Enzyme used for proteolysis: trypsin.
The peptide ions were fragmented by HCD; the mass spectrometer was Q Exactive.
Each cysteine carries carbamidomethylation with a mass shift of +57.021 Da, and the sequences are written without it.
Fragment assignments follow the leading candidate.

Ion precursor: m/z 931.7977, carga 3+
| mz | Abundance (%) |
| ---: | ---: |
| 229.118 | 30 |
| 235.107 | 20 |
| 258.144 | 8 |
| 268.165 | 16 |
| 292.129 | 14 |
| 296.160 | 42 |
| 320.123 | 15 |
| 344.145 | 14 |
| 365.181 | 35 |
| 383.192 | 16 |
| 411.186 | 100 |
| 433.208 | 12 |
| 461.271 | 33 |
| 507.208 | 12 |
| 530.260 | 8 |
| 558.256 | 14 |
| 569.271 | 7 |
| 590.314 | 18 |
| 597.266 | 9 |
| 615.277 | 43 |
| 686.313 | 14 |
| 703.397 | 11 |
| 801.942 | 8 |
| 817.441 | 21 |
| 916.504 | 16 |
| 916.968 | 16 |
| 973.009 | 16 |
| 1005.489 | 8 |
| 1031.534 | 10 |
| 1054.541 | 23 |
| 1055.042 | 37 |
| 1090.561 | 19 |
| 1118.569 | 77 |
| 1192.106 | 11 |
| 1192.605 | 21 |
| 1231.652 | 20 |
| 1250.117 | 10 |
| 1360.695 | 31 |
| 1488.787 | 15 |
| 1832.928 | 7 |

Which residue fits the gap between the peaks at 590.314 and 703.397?
Here the gap is 113.083, a match for leucine or isoleucine (L/I) with its residue mass of 113.084.

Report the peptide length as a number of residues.
The peptide is 25 residues long.

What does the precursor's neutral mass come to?
2792.371 Da [(m/z − 1.00728) × 3].

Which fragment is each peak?
y4 = 461.271; y5 = 590.314; y6 = 703.397; y7 = 817.441; y8 = 916.504; y9 = 1031.534; y10 = 1118.569; y11 = 1231.652; y12 = 1360.695; y13 = 1488.787; y17++ = 973.009; y18++ = 1054.541; y21++ = 1192.106; b3 = 296.160; b4 = 411.186; b5 = 558.256; b6 = 615.277; b7 = 686.313; y2-H2O = 258.144; b6-H2O = 597.266; a3 = 268.165; a4 = 383.192; a5 = 530.260; LD internal = 229.118; AY internal = 235.107; GAY internal = 292.129; DFG internal = 320.123; IDD internal = 344.145; LDFG internal = 433.208; YIDD internal = 507.208; y18++ M+1 = 1055.042; y21++ M+1 = 1192.605

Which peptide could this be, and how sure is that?
(pyro)-QALDFGAYIDDLKEISDVNLEGKEK (99%)

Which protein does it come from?
Thioredoxin reductase (Cthe_1946, A3DGT5, Acetivibrio thermocellus), residues 188 to 212.

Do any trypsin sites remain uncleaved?
missed=2; after K13 and K23.